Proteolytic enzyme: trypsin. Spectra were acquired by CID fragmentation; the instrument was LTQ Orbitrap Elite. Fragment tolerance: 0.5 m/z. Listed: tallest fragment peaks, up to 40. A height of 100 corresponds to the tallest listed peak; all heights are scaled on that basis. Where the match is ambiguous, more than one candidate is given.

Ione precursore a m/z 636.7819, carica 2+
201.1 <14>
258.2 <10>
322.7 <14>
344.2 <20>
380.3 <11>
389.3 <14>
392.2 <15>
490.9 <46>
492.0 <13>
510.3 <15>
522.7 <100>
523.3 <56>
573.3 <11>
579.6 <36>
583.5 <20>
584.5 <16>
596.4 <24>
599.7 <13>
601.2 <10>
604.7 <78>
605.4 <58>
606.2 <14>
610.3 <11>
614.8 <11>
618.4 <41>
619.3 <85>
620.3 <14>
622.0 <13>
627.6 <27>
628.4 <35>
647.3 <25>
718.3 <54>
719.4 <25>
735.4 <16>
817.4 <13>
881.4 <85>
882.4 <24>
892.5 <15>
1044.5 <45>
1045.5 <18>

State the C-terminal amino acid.
It is lysine (K).

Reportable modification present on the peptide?
Yes, the peptide carries oxidation on M8.

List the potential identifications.
DIYYAHEM(+15.99)SK, probability 99%

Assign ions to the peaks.
522.7 y8^2+; 881.4 y7; 718.3 y6; 1044.5 y8; 579.6 y9^2+; 627.6 parent-18^2+; 719.4 y6 isotope; 647.3 y5; 882.4 y7 isotope; 1045.5 y8 isotope; 735.4 a6; 510.3 y4; 892.5 b7; 392.2 b3; 201.1 a2

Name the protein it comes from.
Penicillin-binding protein 1A (ponA, A0AB74QBZ6), residues 192 to 201 (not unique: other genes encoding it, 3).

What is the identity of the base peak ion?
The ion at m/z 522.7 is y8^2+, corresponding to the last 8 residues (YYAHEMSK), charge 2+.

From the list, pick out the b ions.
b3 and b7.

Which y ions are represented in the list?
y4, y5, y6, y7, y8 and y9.